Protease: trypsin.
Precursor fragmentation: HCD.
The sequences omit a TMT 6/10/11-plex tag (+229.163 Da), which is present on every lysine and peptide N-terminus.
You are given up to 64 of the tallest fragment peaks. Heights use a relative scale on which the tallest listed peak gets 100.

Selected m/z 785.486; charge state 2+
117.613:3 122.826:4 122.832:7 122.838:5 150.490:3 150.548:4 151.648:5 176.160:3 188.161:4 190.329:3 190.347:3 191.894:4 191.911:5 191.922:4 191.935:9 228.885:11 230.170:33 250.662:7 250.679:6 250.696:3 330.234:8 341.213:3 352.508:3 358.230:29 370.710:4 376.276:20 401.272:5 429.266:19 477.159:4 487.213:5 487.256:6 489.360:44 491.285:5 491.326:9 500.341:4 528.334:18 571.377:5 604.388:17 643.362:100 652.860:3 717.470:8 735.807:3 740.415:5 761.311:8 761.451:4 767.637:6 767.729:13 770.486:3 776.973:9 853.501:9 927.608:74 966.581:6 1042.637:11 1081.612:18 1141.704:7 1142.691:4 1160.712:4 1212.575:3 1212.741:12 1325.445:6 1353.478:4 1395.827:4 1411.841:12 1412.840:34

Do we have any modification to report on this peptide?
No, there is none to report.

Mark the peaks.
230.170 (cleaved tag), 330.234 (a1), 358.230 (b1), 376.276 (y1), 401.272 (a2), 429.266 (b2), 489.360 (y2), 500.341 (a3), 528.334 (b3), 604.388 (y3), 643.362 (b4), 717.470 (y4), 740.415 (b5), 776.973 (precursor-NH3(2+)), 853.501 (b6), 927.608 (y6), 966.581 (b7), 1042.637 (y7), 1081.612 (b8), 1141.704 (y8), 1212.741 (y9)

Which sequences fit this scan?
QAVDPIIDLK (confident)

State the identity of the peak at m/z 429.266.
The peak at m/z 429.266 is the ion b2, which here means the first 2 residues (QA), charge 1+.

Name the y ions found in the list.
y1, y2, y3, y4, y6, y7, y8 and y9.